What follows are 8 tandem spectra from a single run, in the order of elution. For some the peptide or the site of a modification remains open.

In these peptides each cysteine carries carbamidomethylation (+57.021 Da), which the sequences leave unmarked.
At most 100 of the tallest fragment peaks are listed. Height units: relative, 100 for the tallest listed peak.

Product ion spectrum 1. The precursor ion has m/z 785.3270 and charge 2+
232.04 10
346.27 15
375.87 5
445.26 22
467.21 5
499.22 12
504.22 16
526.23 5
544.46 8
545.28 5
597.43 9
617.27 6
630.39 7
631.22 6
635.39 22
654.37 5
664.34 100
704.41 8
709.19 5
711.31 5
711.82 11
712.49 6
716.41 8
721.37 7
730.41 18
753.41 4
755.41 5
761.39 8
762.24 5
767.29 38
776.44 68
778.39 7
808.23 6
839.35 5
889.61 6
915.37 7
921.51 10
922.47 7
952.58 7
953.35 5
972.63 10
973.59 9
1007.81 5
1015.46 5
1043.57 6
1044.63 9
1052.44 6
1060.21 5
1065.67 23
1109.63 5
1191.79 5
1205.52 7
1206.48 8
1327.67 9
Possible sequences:
  EGICGMCGCVVNGR at M+1 - confident
Peaks accounted for: 232.04 is y2; 346.27 is y3; 445.26 is y4; 544.46 is y5; 704.41 is y6; 761.39 is y7; 921.51 is y8; 1052.44 is y9; 1109.63 is y10; 635.39 is y11^2; 808.23 is b7; 499.22 is b5-H2O; 630.39 is b6-H2O; 1205.52 is b11-H2O; 1206.48 is b11-NH3; 762.24 is y7 13C; 922.47 is y8 13C

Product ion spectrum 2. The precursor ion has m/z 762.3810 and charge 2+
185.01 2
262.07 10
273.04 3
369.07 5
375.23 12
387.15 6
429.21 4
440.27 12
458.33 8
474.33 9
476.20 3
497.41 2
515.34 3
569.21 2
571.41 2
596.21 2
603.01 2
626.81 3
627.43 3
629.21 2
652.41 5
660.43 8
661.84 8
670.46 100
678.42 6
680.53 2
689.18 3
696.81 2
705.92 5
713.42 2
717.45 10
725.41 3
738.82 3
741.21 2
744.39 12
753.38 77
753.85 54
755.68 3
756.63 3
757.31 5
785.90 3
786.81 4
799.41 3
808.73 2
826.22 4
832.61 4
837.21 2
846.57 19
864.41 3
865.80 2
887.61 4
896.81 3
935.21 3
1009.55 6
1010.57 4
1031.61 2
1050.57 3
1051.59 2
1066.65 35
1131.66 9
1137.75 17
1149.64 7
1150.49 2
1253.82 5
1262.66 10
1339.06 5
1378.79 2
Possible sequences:
  IASN(+0.98)AGYEGSVVIDK - probable
Peaks accounted for: 262.07 is y2; 375.23 is y3; 474.33 is y4; 717.45 is y7; 846.57 is y8; 1009.55 is y9; 1066.65 is y10; 1137.75 is y11; 626.81 is y12^2; 670.46 is y13^2; 705.92 is y14^2; 185.01 is b2; 387.15 is b4; 458.33 is b5; 515.34 is b6; 678.42 is b7; 864.41 is b9; 1050.57 is b11; 1149.64 is b12; 1262.66 is b13; 369.07 is b4-H2O; 440.27 is b5-H2O; 497.41 is b6-H2O; 1131.66 is b12-H2O; 753.38 is precursor-H2O^2; 1010.57 is y9 13C; 1051.59 is b11 13C; 1150.49 is b12 13C

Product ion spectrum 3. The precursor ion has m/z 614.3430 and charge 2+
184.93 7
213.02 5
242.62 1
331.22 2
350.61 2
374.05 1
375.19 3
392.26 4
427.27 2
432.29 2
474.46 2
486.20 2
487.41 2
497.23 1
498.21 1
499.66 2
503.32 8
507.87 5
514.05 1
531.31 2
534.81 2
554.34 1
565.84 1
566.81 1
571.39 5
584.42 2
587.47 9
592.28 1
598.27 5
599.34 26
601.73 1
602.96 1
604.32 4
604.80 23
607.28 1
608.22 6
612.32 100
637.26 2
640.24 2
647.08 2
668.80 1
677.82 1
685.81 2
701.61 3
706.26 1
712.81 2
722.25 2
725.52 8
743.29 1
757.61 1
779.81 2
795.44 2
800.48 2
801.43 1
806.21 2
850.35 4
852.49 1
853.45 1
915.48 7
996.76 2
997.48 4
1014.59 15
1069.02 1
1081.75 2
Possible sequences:
  VIVDGPDVGDLK at M+1 - confident
Peaks accounted for: 375.19 is y3; 432.29 is y4; 915.48 is y9; 1014.59 is y10; 507.87 is y10^2; 427.27 is b4; 795.44 is b8; 725.52 is y7-H2O; 997.48 is y10-NH3; 604.80 is precursor-H2O^2

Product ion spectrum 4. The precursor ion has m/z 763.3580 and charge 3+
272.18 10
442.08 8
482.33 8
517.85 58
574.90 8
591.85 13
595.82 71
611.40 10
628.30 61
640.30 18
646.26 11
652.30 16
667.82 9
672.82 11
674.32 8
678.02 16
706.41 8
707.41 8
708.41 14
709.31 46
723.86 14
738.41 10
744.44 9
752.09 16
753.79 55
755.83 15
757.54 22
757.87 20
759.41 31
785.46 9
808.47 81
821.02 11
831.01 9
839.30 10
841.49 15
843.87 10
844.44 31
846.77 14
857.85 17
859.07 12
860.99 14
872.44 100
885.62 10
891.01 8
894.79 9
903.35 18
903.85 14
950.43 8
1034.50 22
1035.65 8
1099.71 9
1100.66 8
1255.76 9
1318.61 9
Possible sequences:
  QSGGHGQYGDCWIVMEPLPR at M+1 - likely
Peaks accounted for: 272.18 is y2; 482.33 is y4; 611.40 is y5; 841.49 is y7; 708.41 is y11^2; 652.30 is b7; 872.44 is b9; 723.86 is b13^2; 839.30 is b15^2; 903.35 is b16^2; 844.44 is a9

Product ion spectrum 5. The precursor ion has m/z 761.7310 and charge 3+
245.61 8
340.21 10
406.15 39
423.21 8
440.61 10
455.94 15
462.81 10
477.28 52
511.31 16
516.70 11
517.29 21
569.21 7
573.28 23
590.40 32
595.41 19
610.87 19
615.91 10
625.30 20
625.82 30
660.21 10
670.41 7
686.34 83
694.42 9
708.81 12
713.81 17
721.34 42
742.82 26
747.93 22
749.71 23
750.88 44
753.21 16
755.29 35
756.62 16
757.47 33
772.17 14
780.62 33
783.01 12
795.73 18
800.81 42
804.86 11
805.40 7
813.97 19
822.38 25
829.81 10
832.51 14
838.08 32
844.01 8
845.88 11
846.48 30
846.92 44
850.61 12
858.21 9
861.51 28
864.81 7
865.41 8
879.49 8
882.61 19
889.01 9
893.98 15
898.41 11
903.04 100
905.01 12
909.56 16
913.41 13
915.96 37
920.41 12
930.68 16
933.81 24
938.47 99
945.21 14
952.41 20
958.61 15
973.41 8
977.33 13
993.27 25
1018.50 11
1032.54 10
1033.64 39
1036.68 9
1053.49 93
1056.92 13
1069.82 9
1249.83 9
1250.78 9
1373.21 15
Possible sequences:
  VTLHMPM(+15.99)VPELPVTMLACAR at M+1 - possible
  VTLHMPMVP(+15.99)ELPVTMLACAR at M+1 - unlikely
  VTLHMPMVPELP(+15.99)VTMLACAR at M+1 - unlikely
Peaks accounted for for the leading candidate: 406.15 is y3; 477.28 is y4; 590.40 is y5; 721.34 is y6; 822.38 is y7; 1018.50 is y9; 340.21 is b6^2; 846.92 is b15^2; 573.28 is y5-NH3; 805.40 is y7-NH3; 670.41 is y12-H2O^2; 838.08 is b15-H2O^2; 423.21 is a4; 755.29 is precursor-H2O^3

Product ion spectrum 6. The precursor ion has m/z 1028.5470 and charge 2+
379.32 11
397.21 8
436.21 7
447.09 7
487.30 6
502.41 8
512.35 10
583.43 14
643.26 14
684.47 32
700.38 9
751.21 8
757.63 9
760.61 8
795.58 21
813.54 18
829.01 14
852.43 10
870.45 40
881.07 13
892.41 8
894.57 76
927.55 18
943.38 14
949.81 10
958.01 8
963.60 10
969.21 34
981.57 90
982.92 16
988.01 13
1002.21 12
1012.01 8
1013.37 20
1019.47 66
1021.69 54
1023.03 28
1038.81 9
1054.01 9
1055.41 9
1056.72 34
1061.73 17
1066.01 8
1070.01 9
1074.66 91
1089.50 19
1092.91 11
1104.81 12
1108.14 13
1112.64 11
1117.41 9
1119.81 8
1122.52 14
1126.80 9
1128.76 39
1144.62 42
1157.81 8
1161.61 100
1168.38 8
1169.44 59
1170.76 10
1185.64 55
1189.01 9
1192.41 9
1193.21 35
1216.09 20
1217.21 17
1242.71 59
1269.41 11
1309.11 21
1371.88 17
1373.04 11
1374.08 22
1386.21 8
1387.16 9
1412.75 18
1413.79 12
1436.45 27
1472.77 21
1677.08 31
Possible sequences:
  GDLIMIGIGGFSPITGFMTK at M+1 - possible
  GDLIMIGIGGFSPLTGFMTK at M+1 - possible
Peaks accounted for for the leading candidate: 379.32 is y3; 583.43 is y5; 684.47 is y6; 894.57 is y8; 981.57 is y9; 1128.76 is y10; 1185.64 is y11; 1242.71 is y12; 1412.75 is y14; 829.01 is y16^2; 700.38 is b7; 813.54 is b8; 870.45 is b9; 927.55 is b10; 1074.66 is b11; 1161.61 is b12; 1371.88 is b14; 1472.77 is b15; 1677.08 is b17; 963.60 is y9-H2O; 512.35 is b5-H2O; 795.58 is b8-H2O; 1056.72 is b11-H2O; 502.41 is a5; 1019.47 is precursor-H2O^2; 1373.04 is b14 13C; 1413.79 is y14 13C

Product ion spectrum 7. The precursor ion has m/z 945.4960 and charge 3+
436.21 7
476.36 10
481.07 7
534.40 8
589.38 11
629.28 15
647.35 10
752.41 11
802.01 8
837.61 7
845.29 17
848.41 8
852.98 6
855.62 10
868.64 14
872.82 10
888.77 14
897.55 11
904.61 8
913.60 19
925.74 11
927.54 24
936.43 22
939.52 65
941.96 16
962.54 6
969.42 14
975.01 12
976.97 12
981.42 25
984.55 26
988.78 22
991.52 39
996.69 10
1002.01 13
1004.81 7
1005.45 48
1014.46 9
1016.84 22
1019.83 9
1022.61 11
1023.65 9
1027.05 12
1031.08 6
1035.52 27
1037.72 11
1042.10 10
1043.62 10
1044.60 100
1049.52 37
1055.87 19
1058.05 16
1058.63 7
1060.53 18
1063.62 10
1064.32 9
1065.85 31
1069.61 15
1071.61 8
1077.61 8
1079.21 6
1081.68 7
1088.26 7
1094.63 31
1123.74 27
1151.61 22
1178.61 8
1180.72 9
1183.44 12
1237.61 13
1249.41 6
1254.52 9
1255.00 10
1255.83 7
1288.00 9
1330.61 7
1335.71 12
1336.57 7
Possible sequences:
  EIAGYITPVPGGVGPM(+15.99)TITMLMLN(+0.98)TLK - possible
  EIAGYITPVPGGVGPMTITM(+15.99)LMLN(+0.98)TLK - unlikely
Peaks accounted for for the leading candidate: 476.36 is y4; 589.38 is y5; 1065.85 is y9; 1178.61 is y10; 897.55 is y17^2; 1094.63 is y21^2; 1151.61 is y22^2; 534.40 is b5; 647.35 is b6; 845.29 is b8; 1254.52 is b13; 1058.05 is b21^2; 1123.74 is b22^2; 1237.61 is b24^2; 629.28 is b6-H2O; 939.52 is precursor-H2O^3

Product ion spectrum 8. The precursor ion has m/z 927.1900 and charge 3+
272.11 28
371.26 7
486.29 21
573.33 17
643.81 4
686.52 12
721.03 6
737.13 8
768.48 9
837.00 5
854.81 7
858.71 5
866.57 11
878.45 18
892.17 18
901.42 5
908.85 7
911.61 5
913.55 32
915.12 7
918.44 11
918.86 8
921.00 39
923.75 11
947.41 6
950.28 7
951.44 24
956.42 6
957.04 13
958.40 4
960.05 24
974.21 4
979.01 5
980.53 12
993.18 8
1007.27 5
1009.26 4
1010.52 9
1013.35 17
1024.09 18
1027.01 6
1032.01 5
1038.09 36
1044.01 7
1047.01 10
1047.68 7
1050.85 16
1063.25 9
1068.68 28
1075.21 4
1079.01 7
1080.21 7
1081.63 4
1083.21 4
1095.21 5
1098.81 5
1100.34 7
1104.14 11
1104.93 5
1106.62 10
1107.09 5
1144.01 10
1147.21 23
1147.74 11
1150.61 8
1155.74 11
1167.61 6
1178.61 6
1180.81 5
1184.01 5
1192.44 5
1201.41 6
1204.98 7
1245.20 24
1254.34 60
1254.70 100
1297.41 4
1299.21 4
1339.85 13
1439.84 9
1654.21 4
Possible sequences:
  EVLLAQVLSAMNAVPTSLVTALADVPR at M+1 - probable
Peaks accounted for: 272.11 is y2; 486.29 is y4; 1339.85 is y13; 878.45 is y17^2; 913.55 is y18^2; 957.04 is y19^2; 1013.35 is y20^2; 1063.25 is y21^2; 866.57 is b8; 1155.74 is b11; 1439.84 is b14; 1147.21 is b23^2; 1254.34 is b25^2; 960.05 is b19-H2O^2; 1010.52 is b20-H2O^2; 1245.20 is b25-H2O^2; 921.00 is precursor-H2O^3

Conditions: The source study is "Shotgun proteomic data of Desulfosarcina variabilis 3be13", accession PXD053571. Source species: Desulfosarcina variabilis str. Montpellier. Experimental condition: strain: 3be13; material: cell pellet. The digesting enzyme was trypsin. The instrument was Bruker Daltonics amaZon series. Fragment m/z values are accurate only to about 0.5.